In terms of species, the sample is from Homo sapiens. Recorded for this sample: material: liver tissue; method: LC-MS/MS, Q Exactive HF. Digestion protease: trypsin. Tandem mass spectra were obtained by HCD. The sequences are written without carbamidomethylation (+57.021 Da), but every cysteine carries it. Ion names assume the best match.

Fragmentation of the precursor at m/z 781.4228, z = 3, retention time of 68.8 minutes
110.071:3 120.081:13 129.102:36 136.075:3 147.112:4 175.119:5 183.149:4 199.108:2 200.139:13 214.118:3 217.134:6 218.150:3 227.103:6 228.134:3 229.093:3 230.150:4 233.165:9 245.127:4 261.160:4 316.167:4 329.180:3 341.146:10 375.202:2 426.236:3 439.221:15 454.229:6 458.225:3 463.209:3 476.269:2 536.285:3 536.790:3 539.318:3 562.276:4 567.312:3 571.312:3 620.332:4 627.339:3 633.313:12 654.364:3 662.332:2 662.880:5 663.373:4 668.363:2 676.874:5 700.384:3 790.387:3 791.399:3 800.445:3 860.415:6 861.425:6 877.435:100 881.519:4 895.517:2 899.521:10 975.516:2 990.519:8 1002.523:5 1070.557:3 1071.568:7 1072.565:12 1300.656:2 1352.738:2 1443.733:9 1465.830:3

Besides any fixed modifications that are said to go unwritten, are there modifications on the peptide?
Negative.

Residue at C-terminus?
Arginine, written R.

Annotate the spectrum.
175.119 [y(1)+], 463.209 [y(3)+], 562.276 [y(4)+], 633.313 [y(5)+], 877.435 [y(7)+], 439.221 [y(7)++], 990.519 [y(8)+], 1443.733 [y(12)+], 200.139 [b(2)+], 329.180 [b(3)+], 458.225 [b(4)+], 571.312 [b(5)+], 800.445 [b(7)+], 899.521 [b(8)+], 620.332 [b(11)++], 1352.738 [b(12)+], 676.874 [b(12)++], 1465.830 [b(13)+], 860.415 [y(7)-NH3+], 668.363 [b(12)-NH3++], 199.108 [internal PE-CO], 217.134 [internal PF-CO], 227.103 [internal PE], 228.134 [internal NL], 230.150 [internal TK], 245.127 [internal PF], 316.167 [internal PFA], 341.146 [internal PEN], 454.229 [internal PENL], 567.312 [internal PENLL], 120.081 [immonium F], 861.425 [y(7)-NH3+ isotope]

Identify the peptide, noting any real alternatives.
AKEEITKVPENLLPFAVQCR (prob. 0.99)

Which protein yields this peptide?
Ubiquitin conjugation factor E4 A (UBE4A, Q14139), residues 184 to 203.

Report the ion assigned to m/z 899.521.
It is b(8)+ at m/z 899.521: the first 8 residues (AKEEITKV), charge 1+.

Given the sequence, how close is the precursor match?
The error is +0.1 ppm relative to the theoretical m/z of 781.4227.

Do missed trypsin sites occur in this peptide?
Cleavage did not occur after K2 and K7; the total is 2.